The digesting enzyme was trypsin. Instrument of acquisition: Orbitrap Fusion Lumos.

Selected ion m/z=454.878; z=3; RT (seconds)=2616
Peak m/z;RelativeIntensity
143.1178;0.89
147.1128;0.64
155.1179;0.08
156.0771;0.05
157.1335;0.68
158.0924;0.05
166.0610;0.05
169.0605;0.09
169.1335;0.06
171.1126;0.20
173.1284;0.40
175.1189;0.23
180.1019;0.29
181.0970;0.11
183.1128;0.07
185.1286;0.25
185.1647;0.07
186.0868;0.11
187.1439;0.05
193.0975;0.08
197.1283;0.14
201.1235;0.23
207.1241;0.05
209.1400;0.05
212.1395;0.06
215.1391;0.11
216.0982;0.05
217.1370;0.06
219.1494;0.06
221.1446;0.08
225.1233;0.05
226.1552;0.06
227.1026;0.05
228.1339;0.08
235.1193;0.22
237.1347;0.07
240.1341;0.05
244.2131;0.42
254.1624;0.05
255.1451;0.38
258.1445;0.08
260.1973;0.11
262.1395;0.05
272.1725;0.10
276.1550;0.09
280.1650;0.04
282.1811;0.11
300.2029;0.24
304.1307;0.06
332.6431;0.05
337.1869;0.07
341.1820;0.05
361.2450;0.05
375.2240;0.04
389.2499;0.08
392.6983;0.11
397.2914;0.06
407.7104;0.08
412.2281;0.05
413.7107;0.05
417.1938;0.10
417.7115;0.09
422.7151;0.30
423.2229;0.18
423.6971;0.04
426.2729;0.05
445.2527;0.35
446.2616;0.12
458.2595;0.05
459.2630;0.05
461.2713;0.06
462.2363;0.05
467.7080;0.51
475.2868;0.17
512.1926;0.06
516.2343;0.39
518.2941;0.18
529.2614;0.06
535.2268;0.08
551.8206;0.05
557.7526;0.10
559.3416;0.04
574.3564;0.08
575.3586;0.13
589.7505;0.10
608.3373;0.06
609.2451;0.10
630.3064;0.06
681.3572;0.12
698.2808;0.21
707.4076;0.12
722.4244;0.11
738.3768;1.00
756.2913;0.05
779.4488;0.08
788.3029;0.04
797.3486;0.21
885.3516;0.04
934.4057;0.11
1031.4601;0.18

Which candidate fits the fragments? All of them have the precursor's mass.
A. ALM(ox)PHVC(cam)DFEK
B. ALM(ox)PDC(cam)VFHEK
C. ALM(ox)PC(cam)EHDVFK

Candidate A. Match counts for b and y ions: 11 for A, 8 for B and 9 for C.

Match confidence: confident
Fragment ions:
* 147.1128 = y1
* 157.1335 = a2
* 185.1286 = b2
* 258.1445 = y2-H2O
* 276.1550 = y2
* 423.2229 = y3
* 467.7080 = y7++
* 512.1926 = int(HVC(cam)D)
* 516.2343 = y8++
* 557.7526 = y9-CH4SO++
* 589.7505 = y9++
* 609.2451 = int(PHVC(cam)D)
* 698.2808 = y5
* 797.3486 = y6
* 934.4057 = y7
* 1031.4601 = y8